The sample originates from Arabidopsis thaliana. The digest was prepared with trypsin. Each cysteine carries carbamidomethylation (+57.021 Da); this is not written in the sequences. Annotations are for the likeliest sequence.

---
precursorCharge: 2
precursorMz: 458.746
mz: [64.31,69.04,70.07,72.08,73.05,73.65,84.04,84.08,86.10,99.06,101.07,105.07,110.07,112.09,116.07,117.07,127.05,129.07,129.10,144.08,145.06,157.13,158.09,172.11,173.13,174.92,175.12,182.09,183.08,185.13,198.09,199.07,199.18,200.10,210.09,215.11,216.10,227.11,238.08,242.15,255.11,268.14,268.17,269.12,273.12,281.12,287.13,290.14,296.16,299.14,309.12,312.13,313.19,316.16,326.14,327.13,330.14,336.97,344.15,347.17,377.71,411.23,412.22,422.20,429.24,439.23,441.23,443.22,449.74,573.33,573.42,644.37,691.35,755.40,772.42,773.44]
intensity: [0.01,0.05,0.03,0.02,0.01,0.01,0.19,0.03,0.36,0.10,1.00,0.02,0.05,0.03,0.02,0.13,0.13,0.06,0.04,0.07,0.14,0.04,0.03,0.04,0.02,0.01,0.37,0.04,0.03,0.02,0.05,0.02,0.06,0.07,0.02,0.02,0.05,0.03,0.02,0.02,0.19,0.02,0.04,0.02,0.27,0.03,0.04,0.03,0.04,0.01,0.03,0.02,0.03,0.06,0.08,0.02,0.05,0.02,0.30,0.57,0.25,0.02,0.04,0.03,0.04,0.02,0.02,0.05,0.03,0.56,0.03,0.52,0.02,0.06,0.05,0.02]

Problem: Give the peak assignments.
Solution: y1 = 175.12, y2 = 290.14, y3 = 347.17, y5 = 573.33, y6 = 644.37, y7 = 772.42, b2 = 145.06, b3 = 273.12, b4 = 344.15, y1-NH3 = 158.09, y3-NH3 = 330.14, y4-NH3 = 443.22, y7-NH3 = 755.40, y7-H2O(2+) = 377.71, b2-H2O = 127.05, b3-H2O = 255.11, b4-H2O = 326.14, b4-NH3 = 327.13, b5-H2O = 439.23, a2 = 117.07, a4 = 316.16, prec-H2O(2+) = 449.74, internal-AI-CO = 157.13, internal-QA-CO = 172.11, internal-AI = 185.13, internal-SQ-H2O = 198.09, internal-QA = 200.10, internal-SQ = 216.10, internal-SQA-H2O = 269.12, internal-SQA = 287.13, internal-QAI = 313.19, imm. Q-NH3 = 84.04, imm. L/I = 86.10, imm. Q = 101.07, imm. R-NH3 = 112.09

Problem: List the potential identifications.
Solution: GSQAILGDR, very high, 99%

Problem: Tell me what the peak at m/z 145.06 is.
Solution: The peak at m/z 145.06 belongs to b2, i.e. the first 2 residues (GS), charge 1+.

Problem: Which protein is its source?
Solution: Myrosinase-binding protein 2 (F-ATMBP, Q9SAV1), residues 534 to 542; number of other genes with the same peptide: 2.

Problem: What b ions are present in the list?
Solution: b2, b3 and b4.

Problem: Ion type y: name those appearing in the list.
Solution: y1, y2, y3, y5, y6 and y7.